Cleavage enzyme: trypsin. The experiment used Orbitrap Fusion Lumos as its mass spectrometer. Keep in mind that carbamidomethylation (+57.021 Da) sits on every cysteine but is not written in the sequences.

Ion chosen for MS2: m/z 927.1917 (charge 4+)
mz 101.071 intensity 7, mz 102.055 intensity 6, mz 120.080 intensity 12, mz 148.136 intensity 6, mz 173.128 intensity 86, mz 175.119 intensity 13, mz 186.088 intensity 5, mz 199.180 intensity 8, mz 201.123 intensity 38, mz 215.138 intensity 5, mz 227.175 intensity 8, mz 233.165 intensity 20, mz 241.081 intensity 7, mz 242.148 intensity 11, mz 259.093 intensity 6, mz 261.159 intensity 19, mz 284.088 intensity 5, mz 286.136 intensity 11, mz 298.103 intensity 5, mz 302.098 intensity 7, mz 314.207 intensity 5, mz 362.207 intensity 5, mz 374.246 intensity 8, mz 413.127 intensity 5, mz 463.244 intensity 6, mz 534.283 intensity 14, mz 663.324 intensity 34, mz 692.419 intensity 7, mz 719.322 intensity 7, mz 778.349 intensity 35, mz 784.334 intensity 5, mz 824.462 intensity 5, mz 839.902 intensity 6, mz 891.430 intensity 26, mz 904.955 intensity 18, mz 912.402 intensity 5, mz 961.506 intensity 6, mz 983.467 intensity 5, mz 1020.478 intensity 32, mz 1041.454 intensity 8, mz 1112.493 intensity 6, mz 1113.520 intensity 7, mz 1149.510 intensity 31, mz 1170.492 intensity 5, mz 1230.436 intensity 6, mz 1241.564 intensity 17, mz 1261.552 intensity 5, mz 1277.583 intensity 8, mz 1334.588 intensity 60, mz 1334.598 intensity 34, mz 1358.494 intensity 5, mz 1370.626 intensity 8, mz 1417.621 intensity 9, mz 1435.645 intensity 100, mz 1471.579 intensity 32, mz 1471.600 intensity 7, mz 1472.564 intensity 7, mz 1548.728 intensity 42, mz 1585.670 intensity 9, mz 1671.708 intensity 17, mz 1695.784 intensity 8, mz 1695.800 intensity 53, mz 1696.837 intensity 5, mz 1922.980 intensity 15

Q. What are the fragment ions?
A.
  101.071 imm(Q)
  102.055 imm(E)
  120.080 imm(F)
  173.128 a2+
  175.119 y1+
  186.088 int GQ
  199.180 int LL-CO
  201.123 b2+
  215.138 int LT
  227.175 int LL
  233.165 int LF-CO
  241.081 int EE-H2O
  242.148 int IQ
  259.093 int EE
  261.159 int LF
  284.088 int EGD-H2O
  302.098 int EGD
  314.207 b3+
  362.207 int FLT
  374.246 int LLF
  463.244 y3+
  534.283 y4+
  663.324 y5+
  692.419 b6+
  778.349 y6+
  839.902 y14-NH3++
  891.430 y7+
  904.955 y15++
  983.467 b8+
  1020.478 y8+
  1149.510 y9+
  1241.564 b10+
  1277.583 y10+
  1334.598 y11+
  1370.626 b11+
  1417.621 y12-H2O+
  1435.645 y12+
  1548.728 y13+
  1671.708 b14+
  1695.800 y14+

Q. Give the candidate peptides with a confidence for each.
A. TVIQIHMCEEEEGDLLLFLTGQEEIDEACKR [0.99]

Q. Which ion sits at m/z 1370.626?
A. For m/z 1370.626, the assignment is b11+: the first 11 residues (TVIQIHMCEEE), charge 1+.

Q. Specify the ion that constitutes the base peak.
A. m/z 1435.645 is labelled y12+, which refers to the last 12 residues (TGQEEIDEACKR), charge 1+.